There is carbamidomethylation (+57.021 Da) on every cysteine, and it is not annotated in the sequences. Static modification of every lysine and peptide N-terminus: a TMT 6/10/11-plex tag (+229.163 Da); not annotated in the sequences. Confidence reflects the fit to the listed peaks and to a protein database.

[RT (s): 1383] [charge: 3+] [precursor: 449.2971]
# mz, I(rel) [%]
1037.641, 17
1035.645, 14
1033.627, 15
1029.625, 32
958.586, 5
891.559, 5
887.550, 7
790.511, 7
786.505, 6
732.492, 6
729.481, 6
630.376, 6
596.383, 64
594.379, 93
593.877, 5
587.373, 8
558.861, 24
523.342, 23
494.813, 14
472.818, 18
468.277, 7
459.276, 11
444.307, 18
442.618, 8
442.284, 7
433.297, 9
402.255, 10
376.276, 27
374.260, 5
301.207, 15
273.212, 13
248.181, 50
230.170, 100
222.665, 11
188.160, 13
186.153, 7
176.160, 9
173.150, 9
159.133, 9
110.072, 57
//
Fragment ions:
- 376.276: y1
- 444.307: y4^2
- 472.818: y5^2
- 523.342: y6^2
- 301.207: b1
- 402.255: b2
- 459.276: b3
- 273.212: a1
- 374.260: a2
- 230.170: intact tag
Matches:
#1 ATGPGKK [high, 95%]
Modified residues: only the fixed ones
Chemical formula: C52[13C]12H111N12[15N]3O15
Calculated mass: 1344.8698 Da
Bond coverage: 4 of 6
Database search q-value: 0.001

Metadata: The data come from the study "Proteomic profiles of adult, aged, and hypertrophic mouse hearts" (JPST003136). The origin of the sample is Mus musculus. The study examines how protein isoform usage in the mouse heart changes with age and with isoproterenol-induced pathological hypertrophy, compared with the fetal gene program. Adult and aged mice of both sexes received saline or isoproterenol by osmotic pump for 7 or 14 days. Left ventricle proteomes were multiplexed with TMT 10-plex. Experimental condition: strain: C57BL/6J; material: heart left ventricle. The protein sample was treated with trypsin for digestion. Measured on Q Exactive (HCD).